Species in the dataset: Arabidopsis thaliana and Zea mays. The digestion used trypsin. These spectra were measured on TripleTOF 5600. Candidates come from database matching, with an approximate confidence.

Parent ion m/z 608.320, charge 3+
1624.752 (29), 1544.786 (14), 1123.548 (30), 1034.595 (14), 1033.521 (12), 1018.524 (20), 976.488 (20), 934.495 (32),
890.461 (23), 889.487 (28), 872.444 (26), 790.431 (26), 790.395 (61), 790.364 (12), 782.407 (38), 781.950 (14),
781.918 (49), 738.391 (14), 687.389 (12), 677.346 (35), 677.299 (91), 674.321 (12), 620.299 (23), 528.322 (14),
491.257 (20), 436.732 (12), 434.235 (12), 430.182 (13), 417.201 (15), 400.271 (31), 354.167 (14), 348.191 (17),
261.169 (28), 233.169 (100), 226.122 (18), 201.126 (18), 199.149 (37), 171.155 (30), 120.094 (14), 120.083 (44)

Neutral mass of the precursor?
Result 1821.938 Da; calc: (m/z − 1.00728) × 3.

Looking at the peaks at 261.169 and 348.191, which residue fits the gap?
With a residue mass of 87.032, serine (S) matches the gap of 87.022.

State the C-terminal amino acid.
K, lysine.

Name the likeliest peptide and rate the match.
{"FLSLTDKEVLGEGDTAK": "99%"}

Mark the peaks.
imm F: 120.083
y2-NH3: 201.126
a2: 233.169
b2: 261.169
b3: 348.191
y4-NH3: 417.201
y4: 434.235
y9-NH3++: 436.732
y5: 491.257
y6: 620.299
y7: 677.299
b6: 677.346
y14++: 738.391
y15++: 781.918
y15++ iso1: 782.407
y8: 790.395
y9-NH3: 872.444
y9: 889.487
b8: 934.495
y10: 1018.524
b9: 1033.521
y15-H2O: 1544.786

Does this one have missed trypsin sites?
n = 1; after K7.